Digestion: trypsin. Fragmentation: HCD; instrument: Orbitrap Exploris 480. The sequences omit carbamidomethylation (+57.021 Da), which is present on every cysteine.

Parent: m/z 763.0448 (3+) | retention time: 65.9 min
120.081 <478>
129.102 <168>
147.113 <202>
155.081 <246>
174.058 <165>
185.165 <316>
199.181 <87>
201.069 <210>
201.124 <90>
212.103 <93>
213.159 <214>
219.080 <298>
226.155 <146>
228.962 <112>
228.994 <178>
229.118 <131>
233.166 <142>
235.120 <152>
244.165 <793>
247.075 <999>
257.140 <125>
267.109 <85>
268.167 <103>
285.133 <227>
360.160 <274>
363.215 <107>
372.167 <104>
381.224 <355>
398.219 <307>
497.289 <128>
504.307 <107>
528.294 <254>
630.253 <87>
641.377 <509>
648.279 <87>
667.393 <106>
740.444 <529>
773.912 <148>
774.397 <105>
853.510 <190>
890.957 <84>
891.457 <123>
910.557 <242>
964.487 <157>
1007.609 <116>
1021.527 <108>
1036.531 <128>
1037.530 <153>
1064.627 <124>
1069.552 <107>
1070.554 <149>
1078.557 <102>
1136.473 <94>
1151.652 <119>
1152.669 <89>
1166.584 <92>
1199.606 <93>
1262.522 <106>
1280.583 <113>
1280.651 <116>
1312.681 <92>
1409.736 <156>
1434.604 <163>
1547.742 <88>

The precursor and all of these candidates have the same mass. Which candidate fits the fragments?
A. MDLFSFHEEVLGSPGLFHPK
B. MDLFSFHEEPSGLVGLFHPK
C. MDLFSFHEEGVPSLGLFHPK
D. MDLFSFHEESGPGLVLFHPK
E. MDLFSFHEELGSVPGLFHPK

Selected: D, MDLFSFHEESGPGLVLFHPK. Matched ions (b and y): 14 for A, 15 for B, 14 for C, 20 for D and 14 for E.

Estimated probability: 99%
Marked peaks: 247.08 is b2; 244.17 is y2; 740.44 is y6; 641.38 is y5; 120.08 is F immonium; 381.22 is y3; 185.17 is int LV-28; 398.22 is int LFH; 219.08 is a2; 360.16 is b3; 528.29 is y4; 155.08 is int GP; 910.56 is y8; 285.13 is int FH; 213.16 is int LV; 147.11 is y1; 129.10 is y1-18; 1434.60 is b13; 964.49 is y17^2; 1409.74 is y13; 235.12 is int HP; 773.91 is y14^2; 226.16 is y2-18; 229.12 is int DL; 497.29 is int VLFH; 257.14 is int FH-28; 1064.63 is y10; 891.46 is y16^2 isotope; 1151.65 is y11; 1007.61 is y9; 1069.55 is y19-18^2; 504.31 is y9^2; 363.22 is y3-18; 1262.52 is b11-18; 372.17 is int SFH; 268.17 is int PGL; 1078.56 is y19^2; 1136.47 is b9; 212.10 is int GPG; 201.12 is int DL-28; 267.11 is int HE; 890.96 is y16^2